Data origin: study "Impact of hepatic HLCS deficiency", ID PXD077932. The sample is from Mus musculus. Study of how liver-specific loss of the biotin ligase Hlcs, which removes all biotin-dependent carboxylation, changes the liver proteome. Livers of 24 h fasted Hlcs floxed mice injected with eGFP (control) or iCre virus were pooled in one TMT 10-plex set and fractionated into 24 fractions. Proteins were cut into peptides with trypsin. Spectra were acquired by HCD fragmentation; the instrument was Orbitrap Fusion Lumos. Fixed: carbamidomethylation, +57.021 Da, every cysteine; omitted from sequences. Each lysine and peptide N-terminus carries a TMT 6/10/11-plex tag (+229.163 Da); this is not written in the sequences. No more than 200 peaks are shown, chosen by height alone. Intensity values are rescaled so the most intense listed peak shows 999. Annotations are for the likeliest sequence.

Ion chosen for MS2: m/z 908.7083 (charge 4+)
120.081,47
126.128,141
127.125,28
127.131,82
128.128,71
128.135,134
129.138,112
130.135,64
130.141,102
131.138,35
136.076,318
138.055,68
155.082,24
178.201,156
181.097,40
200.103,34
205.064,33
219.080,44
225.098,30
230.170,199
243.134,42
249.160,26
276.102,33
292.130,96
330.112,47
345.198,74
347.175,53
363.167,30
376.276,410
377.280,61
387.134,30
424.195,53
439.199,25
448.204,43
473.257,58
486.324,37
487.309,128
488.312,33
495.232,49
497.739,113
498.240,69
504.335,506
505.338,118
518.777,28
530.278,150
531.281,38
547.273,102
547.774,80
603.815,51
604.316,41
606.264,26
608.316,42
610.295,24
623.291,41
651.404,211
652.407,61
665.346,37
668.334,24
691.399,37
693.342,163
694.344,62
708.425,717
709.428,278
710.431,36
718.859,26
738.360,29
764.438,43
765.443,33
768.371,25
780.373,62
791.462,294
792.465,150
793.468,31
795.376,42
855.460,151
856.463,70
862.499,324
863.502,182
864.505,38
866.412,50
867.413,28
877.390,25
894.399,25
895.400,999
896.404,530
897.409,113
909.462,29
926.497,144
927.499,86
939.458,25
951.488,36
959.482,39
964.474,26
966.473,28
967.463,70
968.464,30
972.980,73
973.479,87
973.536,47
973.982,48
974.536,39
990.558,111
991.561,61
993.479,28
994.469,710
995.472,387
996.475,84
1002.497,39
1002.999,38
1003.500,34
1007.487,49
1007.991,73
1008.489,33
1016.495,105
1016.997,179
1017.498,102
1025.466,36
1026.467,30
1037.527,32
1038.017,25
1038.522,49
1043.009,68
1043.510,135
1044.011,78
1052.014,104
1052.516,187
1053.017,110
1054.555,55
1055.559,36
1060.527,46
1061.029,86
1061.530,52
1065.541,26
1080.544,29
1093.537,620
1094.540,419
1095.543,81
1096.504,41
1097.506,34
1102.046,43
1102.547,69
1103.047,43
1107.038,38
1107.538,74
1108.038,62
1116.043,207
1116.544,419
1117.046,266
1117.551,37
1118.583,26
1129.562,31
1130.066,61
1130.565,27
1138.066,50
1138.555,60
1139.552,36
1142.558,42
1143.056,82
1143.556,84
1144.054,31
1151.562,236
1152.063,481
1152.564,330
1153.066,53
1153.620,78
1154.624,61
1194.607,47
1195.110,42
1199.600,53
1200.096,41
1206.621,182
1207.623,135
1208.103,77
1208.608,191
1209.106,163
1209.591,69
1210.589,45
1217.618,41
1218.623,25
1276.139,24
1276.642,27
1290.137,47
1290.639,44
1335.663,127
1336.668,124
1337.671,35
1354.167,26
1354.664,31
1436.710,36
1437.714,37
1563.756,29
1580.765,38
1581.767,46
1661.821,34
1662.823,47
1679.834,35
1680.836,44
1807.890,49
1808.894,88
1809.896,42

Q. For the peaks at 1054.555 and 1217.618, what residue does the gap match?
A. Taking the difference yields 163.063, in agreement with tyrosine (Y), residue mass 163.063.

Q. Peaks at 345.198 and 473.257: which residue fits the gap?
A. The distance between the peaks is 128.059, which fits the residue mass of glutamine (Q), 128.059.

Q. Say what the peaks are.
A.
m/z 895.40: b6
m/z 708.43: y4
m/z 994.47: b7
m/z 1093.54: b8
m/z 896.40: b6 iso1
m/z 504.34: y2
m/z 1152.06: b20^2+ iso1
m/z 1094.54: b8 iso1
m/z 1116.54: b19^2+ iso1
m/z 376.28: y1
m/z 995.47: b7 iso1
m/z 1152.56: b20^2+ iso2
m/z 862.50: y6-64
m/z 136.08: Y immonium
m/z 791.46: y5-64
m/z 709.43: y4 iso1
m/z 1117.05: b19^2+ iso2
m/z 1151.56: b20^2+
m/z 651.40: y3
m/z 1116.04: b19^2+
m/z 230.17: whole tag
m/z 1208.61: b21^2+ iso1
m/z 1052.52: b18^2+ iso1
m/z 1206.62: b9
m/z 863.50: y6-64 iso1
m/z 1017.00: b17^2+ iso1
m/z 1209.11: b21^2+ iso2
m/z 693.34: b4
m/z 855.46: y5
m/z 792.47: y5-64 iso1
m/z 530.28: b3
m/z 926.50: y6
m/z 126.13: reporter ion
m/z 1207.62: b9 iso1
m/z 1043.51: b18-17^2+
m/z 128.14: reporter ion
m/z 487.31: y2-17
m/z 1335.66: b10
m/z 1336.67: b10 iso1
m/z 505.34: y2 iso1
m/z 897.41: b6 iso2
m/z 129.14: reporter ion
m/z 990.56: y7-64
m/z 1053.02: b18^2+ iso2
m/z 1016.50: b17^2+
m/z 1052.01: b18^2+
m/z 130.14: reporter ion
m/z 1017.50: b17^2+ iso2
m/z 292.13: int(YQ)
m/z 1808.89: b15 iso1
m/z 973.48: b16^2+ iso1
m/z 927.50: y6 iso1
m/z 1143.56: b20-17^2+ iso1
m/z 996.48: b7 iso2
m/z 127.13: reporter ion
m/z 1143.06: b20-17^2+
m/z 1095.54: b8 iso2
m/z 1044.01: b18-17^2+ iso1
m/z 1153.62: y8-64
m/z 1208.10: b21^2+
m/z 345.20: b1
m/z 1107.54: b19-17^2+
m/z 1007.99: b17-17^2+
m/z 972.98: b16^2+
m/z 128.13: reporter ion
m/z 856.46: y5 iso1
m/z 1043.01: b18-18^2+
m/z 130.14: reporter ion
m/z 694.34: b4 iso1
m/z 780.37: b5
m/z 1108.04: b19-17^2+ iso1
m/z 1154.62: y8-64 iso1
m/z 652.41: y3 iso1
m/z 377.28: y1 iso1
m/z 991.56: y7-64 iso1
m/z 473.26: b2
m/z 1054.56: y7
m/z 1153.07: b20^2+ iso3
m/z 424.20: int(QHSA)
m/z 1199.60: b21-17^2+
m/z 1807.89: b15
m/z 1007.49: b17-18^2+
m/z 973.98: b16^2+ iso2
m/z 120.08: F immonium
m/z 1662.82: b14-18 iso1
m/z 1581.77: b13 iso1
m/z 1680.84: b14 iso1
m/z 219.08: int(AM[+15.9949])
m/z 243.13: int(LE)
m/z 1809.90: b15 iso2
m/z 1142.56: b20-18^2+
m/z 1217.62: y8
m/z 1200.10: b21-17^2+ iso1
m/z 864.51: y6-64 iso2
m/z 1107.04: b19-18^2+
m/z 531.28: b3 iso1
m/z 1580.77: b13
m/z 486.32: y2-18
m/z 1437.71: b11 iso1
m/z 665.35: a4
m/z 691.40: y4-17
m/z 1117.55: b19^2+ iso3
m/z 1436.71: b11
m/z 1055.56: y7 iso1
m/z 951.49: y24^3+
m/z 710.43: y4 iso2
m/z 1679.83: b14
m/z 1337.67: b10 iso2
m/z 131.14: reporter ion
m/z 200.10: int(AQ)
m/z 1661.82: b14-18
m/z 1008.49: b17-17^2+ iso1
m/z 488.31: y2-17 iso1
m/z 205.06: int(M[+15.9949]G)
m/z 276.10: int(AM[+15.9949]G)
m/z 1037.53: y7-17
m/z 1144.05: b20-17^2+ iso2
m/z 793.47: y5-64 iso2
m/z 225.10: int(HS)
m/z 363.17: int(YQA)
m/z 127.13: reporter ion
m/z 966.47: a7
m/z 1065.54: a8
m/z 964.47: b16-17^2+
m/z 1218.62: y8 iso1
m/z 877.39: b6-18

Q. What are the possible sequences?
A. DQGYSDVVLETGSVQHSAQALYQAM[+15.9949]GFQK
Est. probability: 99%
Close rivals: -

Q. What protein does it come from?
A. N-acetyltransferase family 8 member 2 (Nat8f2, Q8CHQ9), residues 166 to 194.

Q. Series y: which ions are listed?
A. y1, y2, y3, y4, y5, y6, y7, y8 and y24.

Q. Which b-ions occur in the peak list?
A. b1, b2, b3, b4, b5, b6, b7, b8, b9, b10, b11, b13, b14, b15, b16, b17, b18, b19, b20 and b21.